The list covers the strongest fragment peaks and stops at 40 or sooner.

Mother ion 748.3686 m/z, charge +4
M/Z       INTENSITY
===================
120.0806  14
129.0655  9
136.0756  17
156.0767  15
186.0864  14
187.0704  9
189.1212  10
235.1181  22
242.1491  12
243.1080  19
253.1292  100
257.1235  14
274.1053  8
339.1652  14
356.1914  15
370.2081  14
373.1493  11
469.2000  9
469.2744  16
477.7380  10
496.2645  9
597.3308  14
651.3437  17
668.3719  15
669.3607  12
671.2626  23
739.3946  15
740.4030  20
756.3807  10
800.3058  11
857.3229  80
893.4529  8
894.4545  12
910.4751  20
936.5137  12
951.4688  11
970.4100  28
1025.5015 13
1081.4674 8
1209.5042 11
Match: QNLLQAAGNVGQASGELLQQIGESDTDPH
Posterior probability: 90%
Mods: none | Molecular formula: C124H200N38O48 | Bonds covered: 13 of 28 | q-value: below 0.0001 | Protein's organism: Homo sapiens
Fragment assignments: 129.0655 int AG, 156.0767 y1, 186.0864 int GQ, 187.0704 int GE, 235.1181 y2-18, 242.1491 int LQ, 243.1080 b2, 253.1292 y2, 257.1235 int QQ, 274.1053 int SGE, 339.1652 b3-17, 356.1914 b3, 370.2081 int LQQ, 469.2000 y4, 469.2744 b4, 597.3308 b5, 651.3437 b6-17, 668.3719 b6, 671.2626 y6, 800.3058 y7, 857.3229 y8, 893.4529 b9-17, 910.4751 b9, 970.4100 y9, 1209.5042 y11-17

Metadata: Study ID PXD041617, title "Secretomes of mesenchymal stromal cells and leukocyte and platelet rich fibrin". Source organism: Homo sapiens. Recorded for this sample: material: L-PRF conditioned medium; extract: conditioned medium, 3 kDa ultrafiltration. The proteins were cleaved with trypsin. Tandem mass spectra were obtained on LTQ Orbitrap Elite by means of HCD fragmentation.